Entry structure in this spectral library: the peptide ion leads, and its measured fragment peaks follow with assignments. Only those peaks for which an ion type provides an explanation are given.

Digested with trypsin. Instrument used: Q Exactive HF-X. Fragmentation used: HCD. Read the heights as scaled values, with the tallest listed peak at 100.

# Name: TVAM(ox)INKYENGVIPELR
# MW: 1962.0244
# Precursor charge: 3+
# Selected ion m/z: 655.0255
# m/z	Relative intensity %	assignment
102.057	11.4	E immonium
136.077	21.9	Y immonium
173.131	100.0	a2
175.121	23.2	y1
201.126	43.9	b2
257.656	15.1	y4²⁺
272.164	7.4	b3
288.206	20.3	y2
514.305	85.4	y4
532.291	10.4	b5
619.299	10.5	b11²⁺
627.393	36.7	y5
646.336	7.5	b6
659.370	7.4	y11²⁺
772.926	8.0	y13²⁺
783.480	13.1	y7
873.458	8.9	y15-NH3²⁺
881.973	34.9	y15²⁺
897.520	12.1	y8
1189.631	9.6	y10
Estimated confidence: almost certain, 99%